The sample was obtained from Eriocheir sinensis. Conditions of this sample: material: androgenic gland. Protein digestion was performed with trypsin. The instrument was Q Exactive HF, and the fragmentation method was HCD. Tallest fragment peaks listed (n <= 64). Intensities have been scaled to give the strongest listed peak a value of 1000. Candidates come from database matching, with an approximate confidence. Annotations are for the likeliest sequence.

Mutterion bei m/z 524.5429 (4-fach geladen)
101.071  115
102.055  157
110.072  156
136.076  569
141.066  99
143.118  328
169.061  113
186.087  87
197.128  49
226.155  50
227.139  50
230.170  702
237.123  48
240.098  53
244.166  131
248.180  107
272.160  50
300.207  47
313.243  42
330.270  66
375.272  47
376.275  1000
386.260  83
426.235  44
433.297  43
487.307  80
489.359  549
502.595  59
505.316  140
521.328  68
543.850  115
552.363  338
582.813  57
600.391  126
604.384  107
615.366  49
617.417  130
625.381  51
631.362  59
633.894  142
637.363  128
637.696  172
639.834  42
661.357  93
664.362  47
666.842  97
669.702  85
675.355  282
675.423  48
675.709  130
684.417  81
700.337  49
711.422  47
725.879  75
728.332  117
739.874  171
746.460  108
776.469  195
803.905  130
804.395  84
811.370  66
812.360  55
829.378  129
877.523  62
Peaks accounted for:
| m/z | ion |
|---|---|
| 376.275 | y1 +K(+229.16) |
| 489.359 | y2 +I |
| 617.417 | y3 +Q |
| 746.460 | y4 +E |
| 552.363 | y5++ +K(+229.16) |
| 633.894 | y6++ +Y |
| 684.417 | y7++ +T |
| 637.363 | y11+++ |
| 186.087 | b2 +AN |
| 728.332 | b6 |
| 829.378 | b7 +T |
| 675.355 | b9++ +YK(+229.16) |
| 739.874 | b10++ +E |
| 803.905 | b11++ +Q |
| 600.391 | y3-NH3 |
| 543.850 | y5-NH3++ |
| 625.381 | y6-NH3++ |
| 169.061 | b2-NH3 |
| 811.370 | b7-H2O |
| 812.360 | b7-NH3 |
| 666.842 | b9-NH3++ |
| 700.337 | a6 |
| 487.307 | internal K(+229.16)E |
| 521.328 | internal YK(+229.16) |
| 615.366 | internal K(+229.16)EQ |
| 101.071 | imm. Q |
| 102.055 | imm. E |
| 136.076 | imm. Y |
| 230.170 | intact tag |
| 637.696 | y11+++ 13C |
Assignment: ANQREETYK(+229.16)EQIK(+229.16) (firm, 99%)
PTMs: a TMT 6/10/11-plex tag on K9 and a TMT 6/10/11-plex tag on K13; Elemental formula: C85[13C]8H153N23[15N]2O29; Calculated monoisotopic mass: 2094.1475 Da; Precursor mass error: -2.4 ppm; Intensity explained: 68%; Source protein: Tropomyosin (A4URH3); Residues the ladder does not order: A1-N2, Q3-E6